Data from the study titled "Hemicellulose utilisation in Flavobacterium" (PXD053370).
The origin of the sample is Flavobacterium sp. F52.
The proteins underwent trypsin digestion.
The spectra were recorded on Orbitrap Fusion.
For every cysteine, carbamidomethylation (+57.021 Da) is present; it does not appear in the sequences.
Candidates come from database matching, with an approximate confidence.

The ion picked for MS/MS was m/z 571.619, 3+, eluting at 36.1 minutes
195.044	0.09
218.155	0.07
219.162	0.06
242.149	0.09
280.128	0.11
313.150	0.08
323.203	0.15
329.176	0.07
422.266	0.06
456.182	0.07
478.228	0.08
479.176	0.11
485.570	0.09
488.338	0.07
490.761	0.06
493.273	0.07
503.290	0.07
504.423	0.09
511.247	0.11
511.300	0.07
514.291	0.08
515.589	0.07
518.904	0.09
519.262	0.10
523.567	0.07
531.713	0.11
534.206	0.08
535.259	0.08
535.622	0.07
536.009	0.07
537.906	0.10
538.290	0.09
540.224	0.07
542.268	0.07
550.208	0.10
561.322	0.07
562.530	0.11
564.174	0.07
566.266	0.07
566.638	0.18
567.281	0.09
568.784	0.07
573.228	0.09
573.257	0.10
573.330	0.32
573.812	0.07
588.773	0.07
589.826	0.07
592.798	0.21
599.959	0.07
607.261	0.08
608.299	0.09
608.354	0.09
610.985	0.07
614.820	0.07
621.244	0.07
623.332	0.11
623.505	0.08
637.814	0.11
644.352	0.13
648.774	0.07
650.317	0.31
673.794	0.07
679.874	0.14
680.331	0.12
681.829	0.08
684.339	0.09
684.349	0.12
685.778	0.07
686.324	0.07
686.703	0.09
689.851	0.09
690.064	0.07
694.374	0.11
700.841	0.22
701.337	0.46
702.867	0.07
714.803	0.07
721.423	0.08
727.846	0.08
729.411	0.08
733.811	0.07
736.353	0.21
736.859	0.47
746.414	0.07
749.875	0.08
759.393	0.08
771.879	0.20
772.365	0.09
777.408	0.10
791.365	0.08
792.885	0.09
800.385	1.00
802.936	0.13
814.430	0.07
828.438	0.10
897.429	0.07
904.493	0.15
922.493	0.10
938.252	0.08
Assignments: [(242.15, "b3"), (329.18, "y3-18"), (479.18, "int(TDFD)"), (511.25, "b6-18"), (519.26, "y9^2"), (592.80, "y10^2"), (650.32, "y11^2"), (700.84, "y12^2"), (727.85, "y13-17^2"), (736.35, "y13^2"), (771.88, "y14^2"), (791.37, "b8"), (800.39, "y15^2"), (904.49, "y8-18"), (922.49, "y8")]
Possible sequences:
- IGAATDFDGNYKIEAK	99%
PTMs: none; Elemental formula: C76H117N19O26; Theoretical neutral mass: 1711.8417 Da; Share of listed intensity explained: 27%; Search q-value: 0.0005; Stretches of unproven order: G9-K16